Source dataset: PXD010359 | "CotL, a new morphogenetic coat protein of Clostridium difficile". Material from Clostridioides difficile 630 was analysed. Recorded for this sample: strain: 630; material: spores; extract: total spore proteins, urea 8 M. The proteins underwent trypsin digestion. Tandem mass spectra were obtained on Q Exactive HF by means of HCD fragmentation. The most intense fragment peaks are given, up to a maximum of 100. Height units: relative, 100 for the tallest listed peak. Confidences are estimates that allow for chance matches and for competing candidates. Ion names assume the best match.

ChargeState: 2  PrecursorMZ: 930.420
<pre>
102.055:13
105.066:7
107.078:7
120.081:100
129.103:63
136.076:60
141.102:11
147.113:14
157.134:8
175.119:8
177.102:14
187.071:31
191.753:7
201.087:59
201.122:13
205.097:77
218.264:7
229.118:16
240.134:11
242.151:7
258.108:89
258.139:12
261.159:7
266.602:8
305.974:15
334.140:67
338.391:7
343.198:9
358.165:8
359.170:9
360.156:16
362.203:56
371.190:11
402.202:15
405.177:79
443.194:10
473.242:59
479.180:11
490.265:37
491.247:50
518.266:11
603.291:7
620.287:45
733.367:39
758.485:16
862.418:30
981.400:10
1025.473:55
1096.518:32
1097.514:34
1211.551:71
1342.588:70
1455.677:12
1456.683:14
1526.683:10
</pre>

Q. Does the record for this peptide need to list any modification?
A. No.

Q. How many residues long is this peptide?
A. A total of 16 residues.

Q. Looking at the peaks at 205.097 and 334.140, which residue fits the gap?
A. With a residue mass of 129.043, glutamate (E) matches the gap of 129.043.

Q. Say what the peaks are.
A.
- y1, 147.113
- y3, 362.203
- y4, 491.247
- y5, 620.287
- y6, 733.367
- y7, 862.418
- y8, 1025.473
- y9, 1096.518
- y10, 1211.551
- y11, 1342.588
- y12, 1455.677
- y13, 1526.683
- b2, 205.097
- b3, 334.140
- b4, 405.177
- b5, 518.266
- y1-H2O, 129.103
- y4-H2O, 473.242
- a2, 177.102
- a5, 490.265
- int. GE, 187.071
- int. EA, 201.087
- int. GEA, 258.108
- int. LMD, 360.156
- int. GEAL, 371.190
- int. DAYE, 479.180
- Imm-E, 102.055
- Imm-F, 120.081
- Imm-Y, 136.076
- y9 iso1, 1097.514
- y12 iso1, 1456.683

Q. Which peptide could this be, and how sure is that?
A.
1. FGEALMDAYELEESQK (0.99)

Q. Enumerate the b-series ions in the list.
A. b2, b3, b4 and b5.

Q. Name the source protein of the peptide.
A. Spore coat protein, manganese catalase (cotD, Q181Y5), residues 173 to 188.